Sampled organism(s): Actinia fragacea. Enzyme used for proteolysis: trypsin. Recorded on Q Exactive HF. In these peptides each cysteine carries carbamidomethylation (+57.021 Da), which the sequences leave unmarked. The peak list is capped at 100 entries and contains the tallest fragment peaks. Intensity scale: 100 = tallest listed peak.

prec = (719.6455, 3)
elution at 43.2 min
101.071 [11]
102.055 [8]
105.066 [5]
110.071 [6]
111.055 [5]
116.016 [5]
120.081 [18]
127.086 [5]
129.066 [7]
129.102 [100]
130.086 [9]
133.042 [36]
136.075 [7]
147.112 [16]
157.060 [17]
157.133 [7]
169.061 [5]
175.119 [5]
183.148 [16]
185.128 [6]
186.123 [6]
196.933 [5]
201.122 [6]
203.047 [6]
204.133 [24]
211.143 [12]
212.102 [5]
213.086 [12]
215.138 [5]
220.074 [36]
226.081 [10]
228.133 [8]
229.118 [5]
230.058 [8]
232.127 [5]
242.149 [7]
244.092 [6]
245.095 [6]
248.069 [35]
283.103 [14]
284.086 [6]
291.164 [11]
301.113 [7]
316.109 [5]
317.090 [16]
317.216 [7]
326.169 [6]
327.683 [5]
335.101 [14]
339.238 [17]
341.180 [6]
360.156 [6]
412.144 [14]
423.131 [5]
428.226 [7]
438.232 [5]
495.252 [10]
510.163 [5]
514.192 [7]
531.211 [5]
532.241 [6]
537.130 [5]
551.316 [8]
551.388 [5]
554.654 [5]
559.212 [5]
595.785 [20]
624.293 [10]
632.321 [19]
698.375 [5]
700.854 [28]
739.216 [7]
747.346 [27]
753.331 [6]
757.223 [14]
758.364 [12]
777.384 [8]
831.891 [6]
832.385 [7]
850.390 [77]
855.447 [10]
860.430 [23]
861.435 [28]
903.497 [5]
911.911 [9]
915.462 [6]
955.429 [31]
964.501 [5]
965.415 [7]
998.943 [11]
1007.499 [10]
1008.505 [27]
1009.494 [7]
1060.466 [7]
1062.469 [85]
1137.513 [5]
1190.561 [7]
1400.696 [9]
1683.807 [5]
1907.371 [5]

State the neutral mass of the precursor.
Neutral mass = 3 × (m/z − 1.00728) = 2155.915 Da.

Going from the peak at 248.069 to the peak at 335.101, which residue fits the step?
The step is 87.032; serine (S) has residue mass 87.032 and matches it.

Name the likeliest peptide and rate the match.
- CSSCFDPIKPDPEEGFSGK, very high

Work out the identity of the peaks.
102.055: E immonium
120.081: F immonium
129.102: y1-H2O
130.086: y1-NH3
133.042: a1
147.112: y1
183.148: internal-PI-CO
186.123: y2-H2O
204.133: y2
211.143: internal-PI
213.086: internal-DP
220.074: a2
230.058: b2-H2O
248.069: b2
291.164: y3
316.109: internal-EEG
317.090: b3-H2O
326.169: internal-DPI
335.101: b3
339.238: internal-PIK
341.180: internal-KPD
360.156: internal-FDP
423.131: internal-CFD
438.232: y4
495.252: y5
510.163: internal-SCFD
551.316: internal-PIKPD
595.785: y11²⁺
624.293: y6
700.854: y13²⁺
739.216: b6-H2O
753.331: y7
757.223: b6
758.364: y14²⁺
831.891: y15²⁺
832.385: y8-H2O
850.390: y8
911.911: y16²⁺
955.429: y17²⁺
965.415: y9
998.943: y18²⁺
1062.469: y10
1190.561: y11
1400.696: y13
Looks chimeric with: EGNEFIDGEELGK/2 at m/z 718.83, with b3 301.113, y3 317.216, y6 632.321, y7 747.346, y8 860.430, y9 1007.499